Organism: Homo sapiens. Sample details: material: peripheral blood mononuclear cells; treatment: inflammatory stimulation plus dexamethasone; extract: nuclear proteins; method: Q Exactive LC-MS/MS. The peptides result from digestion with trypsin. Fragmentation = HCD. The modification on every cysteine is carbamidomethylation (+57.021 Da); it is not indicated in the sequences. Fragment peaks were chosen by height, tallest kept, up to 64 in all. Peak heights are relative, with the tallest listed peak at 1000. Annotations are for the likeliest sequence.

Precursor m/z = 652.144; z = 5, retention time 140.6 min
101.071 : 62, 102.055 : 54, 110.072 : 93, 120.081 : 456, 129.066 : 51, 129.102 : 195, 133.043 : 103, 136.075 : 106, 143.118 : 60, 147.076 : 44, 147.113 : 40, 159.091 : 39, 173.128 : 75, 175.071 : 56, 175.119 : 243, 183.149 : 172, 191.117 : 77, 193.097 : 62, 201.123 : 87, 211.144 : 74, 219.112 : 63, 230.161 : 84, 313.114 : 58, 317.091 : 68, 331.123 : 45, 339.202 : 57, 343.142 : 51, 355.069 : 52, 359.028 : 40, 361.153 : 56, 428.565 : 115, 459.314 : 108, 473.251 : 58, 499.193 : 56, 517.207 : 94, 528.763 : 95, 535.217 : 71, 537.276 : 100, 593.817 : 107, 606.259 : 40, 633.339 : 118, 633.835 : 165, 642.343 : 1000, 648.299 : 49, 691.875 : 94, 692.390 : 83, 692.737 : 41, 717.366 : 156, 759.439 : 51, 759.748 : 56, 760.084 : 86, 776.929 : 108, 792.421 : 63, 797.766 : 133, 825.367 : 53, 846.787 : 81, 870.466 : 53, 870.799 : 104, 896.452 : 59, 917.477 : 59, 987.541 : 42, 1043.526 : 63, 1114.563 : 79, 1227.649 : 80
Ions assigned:
- 101.071: Imm-Q
- 102.055: Imm-E
- 120.081: Imm-F
- 133.043: Imm-C(cam)
- 147.076: a2
- 173.128: internal SL-CO
- 175.071: b2
- 175.119: y1
- 183.149: internal PL-CO
- 191.117: internal AF-CO
- 201.123: internal SL
- 211.144: internal PL
- 219.112: internal AF
- 230.161: y3²⁺
- 317.091: b3-H2O
- 339.202: internal PLQ
- 343.142: internal CSL-H2O
- 361.153: internal CSL
- 428.565: y11³⁺
- 459.314: y3
- 473.251: y8²⁺
- 517.207: b5-H2O
- 528.763: y9-NH3²⁺
- 535.217: b5
- 537.276: y9²⁺
- 593.817: y10²⁺
- 633.339: y11-H2O²⁺
- 633.835: y11-NH3²⁺
- 642.343: y11²⁺
- 648.299: b6
- 691.875: y12²⁺
- 759.748: y21³⁺
- 760.084: y21³⁺+i
- 776.929: y14²⁺
- 797.766: y22³⁺
- 846.787: y23³⁺
- 870.466: y24³⁺
- 870.799: y24³⁺+i
Best candidate: SSCSLIAFNSDRPGVLGIVPLQGQGEDKRR
Chance of being right: 0.99
Modified residues: only the fixed ones
Calculated mass: 3255.6782 Da
Share of listed intensity explained: 73%
Backbone bonds with an ion: 14 of 29
Protein match: Coronin-7 (CORO7, P57737)
Residues: 40-69
Species: Homo sapiens
Precursor neutral mass: 3255.684 Da
Order taken from the database: C3-L5, S10-L16, G17-I18, G23-D27, K28-R29